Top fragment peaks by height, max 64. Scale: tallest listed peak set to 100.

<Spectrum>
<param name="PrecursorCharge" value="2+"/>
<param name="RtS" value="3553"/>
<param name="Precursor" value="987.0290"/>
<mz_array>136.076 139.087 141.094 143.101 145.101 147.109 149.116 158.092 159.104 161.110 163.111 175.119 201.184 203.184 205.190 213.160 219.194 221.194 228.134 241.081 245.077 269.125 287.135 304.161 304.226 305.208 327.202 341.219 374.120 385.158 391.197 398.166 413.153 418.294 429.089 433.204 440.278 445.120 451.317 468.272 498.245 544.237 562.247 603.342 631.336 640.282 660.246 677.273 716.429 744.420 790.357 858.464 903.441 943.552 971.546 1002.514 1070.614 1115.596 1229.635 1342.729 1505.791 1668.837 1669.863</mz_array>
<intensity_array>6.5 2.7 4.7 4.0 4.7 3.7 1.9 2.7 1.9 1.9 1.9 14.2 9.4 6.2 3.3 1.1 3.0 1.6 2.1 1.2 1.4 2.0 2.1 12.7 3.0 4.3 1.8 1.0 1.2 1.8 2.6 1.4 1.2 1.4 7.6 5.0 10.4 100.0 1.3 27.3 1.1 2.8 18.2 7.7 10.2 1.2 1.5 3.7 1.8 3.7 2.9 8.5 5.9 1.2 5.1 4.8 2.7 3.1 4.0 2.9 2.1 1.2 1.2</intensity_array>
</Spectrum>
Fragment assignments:
| m/z | ion |
|---|---|
| 175.119 | y1+ +R |
| 304.161 | y2+ +E |
| 433.204 | y3+ +E |
| 562.247 | y4+ +E |
| 677.273 | y5+ +D |
| 790.357 | y6+ +I |
| 903.441 | y7+ +L |
| 1002.514 | y8+ +V |
| 1115.596 | y9+ +L |
| 1229.635 | y10+ +N |
| 1342.729 | y11+ +L |
| 1505.791 | y12+ +Y |
| 468.272 | b1+ +[iTRAQ8plex]-Y |
| 631.336 | b2+ +Y |
| 744.420 | b3+ +L |
| 858.464 | b4+ +N |
| 971.546 | b5+ +L |
| 1070.614 | b6+ +V |
| 158.092 | y1-NH3+ |
| 287.135 | y2-NH3+ |
| 544.237 | y4-H2O+ |
| 660.246 | y5-NH3+ |
| 440.278 | a1+ |
| 603.342 | a2+ |
| 716.429 | a3+ |
| 943.552 | a5+ |
| 213.160 | int LV |
| 228.134 | int LN |
| 245.077 | int DE |
| 327.202 | int NLV |
| 341.219 | int LNL |
| 374.120 | int DEE |
| 391.197 | int YLN |
| 136.076 | immonium Y |
| 305.208 | whole tag |
Proposed sequence: [iTRAQ8plex]-YYLNLVLIDEEER
Estimated confidence: very high, 99%
Calculated mass: 1972.0460 Da
Share of listed intensity explained: 52%
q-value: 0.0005
Precursor neutral mass: 1972.043 Da
Order not fixed by the main ion series: none

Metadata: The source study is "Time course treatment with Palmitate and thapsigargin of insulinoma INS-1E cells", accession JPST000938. The biological source of the sample is Rattus rattus. Experimental condition: material: INS-1E insulinoma cells; strain: INS-1E. Cleaved with trypsin. MS2 spectra: HCD, acquired on LTQ Orbitrap Velos.